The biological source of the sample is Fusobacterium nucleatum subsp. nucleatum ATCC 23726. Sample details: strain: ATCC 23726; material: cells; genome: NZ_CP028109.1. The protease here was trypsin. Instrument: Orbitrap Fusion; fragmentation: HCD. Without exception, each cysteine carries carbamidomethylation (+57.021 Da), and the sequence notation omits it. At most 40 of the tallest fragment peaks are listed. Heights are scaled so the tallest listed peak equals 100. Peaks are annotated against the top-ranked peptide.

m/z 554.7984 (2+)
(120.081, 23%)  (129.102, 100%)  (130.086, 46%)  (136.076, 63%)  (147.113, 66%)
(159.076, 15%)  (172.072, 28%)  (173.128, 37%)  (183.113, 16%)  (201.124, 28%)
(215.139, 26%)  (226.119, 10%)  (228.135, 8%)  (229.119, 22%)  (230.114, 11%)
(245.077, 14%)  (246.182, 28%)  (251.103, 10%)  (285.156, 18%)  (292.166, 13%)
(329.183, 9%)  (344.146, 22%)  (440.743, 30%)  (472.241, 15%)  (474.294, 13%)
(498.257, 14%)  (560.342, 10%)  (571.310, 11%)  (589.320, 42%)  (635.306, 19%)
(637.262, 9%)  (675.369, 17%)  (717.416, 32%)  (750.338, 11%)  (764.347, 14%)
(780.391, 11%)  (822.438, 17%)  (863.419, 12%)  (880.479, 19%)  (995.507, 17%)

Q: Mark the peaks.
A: 129.102 -> y1-18; 147.113 -> y1; 136.076 -> imm. Y; 130.086 -> y1-17; 589.320 -> y5; 717.416 -> y6; 440.743 -> y7^2; 201.124 -> a2; 246.182 -> y2; 344.146 -> internal DEV; 229.119 -> b2; 635.306 -> b5; 880.479 -> y7; 995.507 -> y8; 472.241 -> internal KDEV; 245.077 -> internal DE; 498.257 -> y8^2; 764.347 -> b6; 292.166 -> internal YK; 474.294 -> y4; 863.419 -> b7; 571.310 -> y5-18

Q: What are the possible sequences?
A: {"LDYKDEVVK": "near certain"}